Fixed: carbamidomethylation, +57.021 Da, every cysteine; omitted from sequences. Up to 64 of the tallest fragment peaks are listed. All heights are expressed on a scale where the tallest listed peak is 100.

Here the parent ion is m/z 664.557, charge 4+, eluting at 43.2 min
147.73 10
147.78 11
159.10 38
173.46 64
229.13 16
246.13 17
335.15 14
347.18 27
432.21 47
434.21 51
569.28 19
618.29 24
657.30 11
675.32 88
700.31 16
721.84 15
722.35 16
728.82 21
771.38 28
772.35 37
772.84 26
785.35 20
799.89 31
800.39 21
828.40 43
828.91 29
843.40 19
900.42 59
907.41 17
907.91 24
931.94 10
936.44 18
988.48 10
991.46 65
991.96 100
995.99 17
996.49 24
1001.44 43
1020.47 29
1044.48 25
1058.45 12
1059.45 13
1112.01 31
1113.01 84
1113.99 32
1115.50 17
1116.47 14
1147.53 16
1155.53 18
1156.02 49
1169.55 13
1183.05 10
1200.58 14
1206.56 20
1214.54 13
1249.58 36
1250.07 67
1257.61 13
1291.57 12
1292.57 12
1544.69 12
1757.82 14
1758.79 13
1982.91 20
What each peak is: z1 at 159.10, c2 at 246.13, y2 at 335.15, c3 at 347.18, z3 at 432.21, c4 at 434.21, z4 at 569.28, c6 at 618.29, c7 at 675.32, z14^2 at 700.31, c17^2 at 721.84, c17^2 iso1 at 722.35, z15^2 at 728.82, c18^2 at 771.38, z16^2 at 772.35, z6 at 785.35, c19^2 at 799.89, c20^2 at 828.40, c9 at 843.40, c10 at 900.42, z19^2 at 907.41, z19^2 iso1 at 907.91, c22^2 at 936.44, z21^2 at 991.46, z21^2 iso1 at 991.96, z8 at 1001.44, c24^2 at 1044.48, z9 at 1058.45, z9+H at 1059.45, z24^2 at 1112.01, c25^2 at 1113.01, z10+H at 1116.47, z25^2 at 1155.53, z25^2 iso1 at 1156.02, c26^2 at 1169.55, c13 at 1200.58, z11 at 1214.54, c27^2 at 1249.58, c14 at 1257.61, z21+H at 1982.91
Putative peptide: MPTSSPGAPGRGSGGAGVGGDTESHLCR [very high]
Modified residues: only the fixed ones; Calculated monoisotopic mass: 2654.1925 Da; Share of listed intensity explained: 71%; Backbone bonds with an ion: 19 of 27; From protein: Voltage-dependent T-type calcium channel subunit alpha (Cacna1i, E9Q7P2); Location: 1741-1768; Neutral mass: 2654.199 Da; Order not shown by the fragments: M1-P2, S5-P6, A8-P9, R11-G12, G15-G17, D21-T22, E23-S24

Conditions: Sample: Mus musculus. The sample: run type: fraction series; strain: C57BL/6; material: cerebellum; extract: synaptosome fraction; treatment: DSSO cross-linking; fraction: SCX fraction 17. The proteins underwent trypsin digestion. How were the spectra acquired? On LTQ Orbitrap Elite, using ETD.